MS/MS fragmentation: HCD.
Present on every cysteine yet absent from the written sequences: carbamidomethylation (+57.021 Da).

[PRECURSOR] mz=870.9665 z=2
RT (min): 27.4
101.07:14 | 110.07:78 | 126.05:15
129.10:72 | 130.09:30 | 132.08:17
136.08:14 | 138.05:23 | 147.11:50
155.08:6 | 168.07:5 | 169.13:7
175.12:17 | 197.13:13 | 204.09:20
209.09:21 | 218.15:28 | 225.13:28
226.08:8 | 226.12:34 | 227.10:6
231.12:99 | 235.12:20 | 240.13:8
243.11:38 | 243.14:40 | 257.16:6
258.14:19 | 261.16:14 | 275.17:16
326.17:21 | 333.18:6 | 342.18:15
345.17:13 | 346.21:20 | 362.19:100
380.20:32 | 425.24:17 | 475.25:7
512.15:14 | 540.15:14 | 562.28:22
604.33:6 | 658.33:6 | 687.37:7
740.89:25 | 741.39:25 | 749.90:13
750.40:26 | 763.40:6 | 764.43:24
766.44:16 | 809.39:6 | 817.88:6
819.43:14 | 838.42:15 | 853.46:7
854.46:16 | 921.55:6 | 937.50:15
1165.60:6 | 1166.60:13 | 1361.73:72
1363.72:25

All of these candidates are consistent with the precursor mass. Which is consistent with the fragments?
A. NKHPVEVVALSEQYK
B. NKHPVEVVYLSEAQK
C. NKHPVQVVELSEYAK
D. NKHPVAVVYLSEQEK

NKHPVEVVYLSEAQK, labeled B. Series b and y, matched ions: 8 for A, 12 for B, 7 for C and 6 for D.

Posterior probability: 99%
Peak annotations:
m/z 147.11: y1
m/z 275.17: y2
m/z 346.21: y3
m/z 475.25: y4
m/z 562.28: y5
m/z 838.42: y7
m/z 937.50: y8
m/z 1165.60: y10
m/z 1361.73: y12
m/z 749.90: y13++
m/z 243.14: b2
m/z 380.20: b3
m/z 129.10: y1-H2O
m/z 130.09: y1-NH3
m/z 257.16: y2-H2O
m/z 258.14: y2-NH3
m/z 658.33: y6-NH3
m/z 740.89: y13-H2O++
m/z 225.13: b2-H2O
m/z 226.12: b2-NH3
m/z 362.19: b3-H2O
m/z 169.13: internal PV-CO
m/z 197.13: internal PV
m/z 235.12: internal HP
m/z 326.17: internal PVE
m/z 425.24: internal PVEV
m/z 687.37: internal PVEVVY
m/z 101.07: Q immonium
m/z 110.07: H immonium
m/z 136.08: Y immonium
m/z 741.39: y13-H2O++ isotope